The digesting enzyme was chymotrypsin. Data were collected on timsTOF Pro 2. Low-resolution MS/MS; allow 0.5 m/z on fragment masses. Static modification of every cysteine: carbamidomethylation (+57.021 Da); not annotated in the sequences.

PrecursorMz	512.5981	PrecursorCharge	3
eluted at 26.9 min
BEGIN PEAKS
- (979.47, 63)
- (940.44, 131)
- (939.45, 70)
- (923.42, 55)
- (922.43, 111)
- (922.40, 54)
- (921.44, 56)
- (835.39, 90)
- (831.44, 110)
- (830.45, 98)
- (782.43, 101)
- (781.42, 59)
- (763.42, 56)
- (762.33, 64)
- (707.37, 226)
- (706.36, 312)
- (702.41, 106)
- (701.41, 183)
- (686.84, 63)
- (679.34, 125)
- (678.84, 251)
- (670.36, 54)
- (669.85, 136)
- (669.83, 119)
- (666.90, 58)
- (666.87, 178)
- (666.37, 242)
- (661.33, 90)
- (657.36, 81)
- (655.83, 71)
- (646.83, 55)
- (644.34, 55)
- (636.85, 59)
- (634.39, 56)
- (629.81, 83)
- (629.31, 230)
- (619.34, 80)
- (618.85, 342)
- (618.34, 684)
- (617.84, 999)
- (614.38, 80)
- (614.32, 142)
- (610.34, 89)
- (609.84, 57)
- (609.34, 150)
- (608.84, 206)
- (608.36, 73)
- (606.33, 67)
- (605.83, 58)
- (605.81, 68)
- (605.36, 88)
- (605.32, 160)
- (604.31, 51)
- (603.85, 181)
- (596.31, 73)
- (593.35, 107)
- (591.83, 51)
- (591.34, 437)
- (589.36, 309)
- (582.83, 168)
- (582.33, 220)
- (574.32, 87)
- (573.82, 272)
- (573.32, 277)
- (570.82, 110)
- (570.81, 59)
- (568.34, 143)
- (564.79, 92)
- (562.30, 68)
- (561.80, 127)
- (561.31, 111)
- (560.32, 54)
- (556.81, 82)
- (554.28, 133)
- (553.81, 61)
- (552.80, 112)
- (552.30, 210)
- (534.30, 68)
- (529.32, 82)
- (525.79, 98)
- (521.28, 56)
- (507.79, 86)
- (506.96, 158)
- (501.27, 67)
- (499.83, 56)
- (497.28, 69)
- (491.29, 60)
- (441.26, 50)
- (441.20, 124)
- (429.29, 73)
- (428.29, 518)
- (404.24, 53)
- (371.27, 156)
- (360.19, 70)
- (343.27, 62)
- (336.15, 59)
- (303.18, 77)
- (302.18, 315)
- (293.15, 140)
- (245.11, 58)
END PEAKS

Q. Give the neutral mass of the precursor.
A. 1534.772 Da, found by subtracting 1.00728 from the m/z and multiplying the difference by 3.

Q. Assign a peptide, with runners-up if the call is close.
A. RTLGYDESKLAPW (confident, 99%)

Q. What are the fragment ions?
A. 302.18 = y2; 343.27 = a3; 371.27 = b3; 428.29 = b4; 429.29 = b4+i; 506.96 = p-H2O^3; 525.79 = b9^2; 573.32 = b5-H2O or b10-H2O^2; 582.33 = b10^2; 591.34 = b5; 614.32 = y5; 617.84 = b11^2; 666.37 = b12^2; 701.41 = y6; 702.41 = y6+i; 706.36 = b6; 830.45 = y7; 835.39 = b7; 922.43 = b8; 923.42 = b8+i

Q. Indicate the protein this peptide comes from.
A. Espin (ESPN, B1AK53), residues 828 to 840.

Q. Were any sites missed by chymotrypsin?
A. 3 in total, after L3, Y5 and L10.

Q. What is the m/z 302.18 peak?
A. m/z 302.18 corresponds to y2, i.e. the last 2 residues (PW), charge 1+.

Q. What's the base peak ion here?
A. For m/z 617.84, the assignment is b11^2: the first 11 residues (RTLGYDESKLA), charge 2+.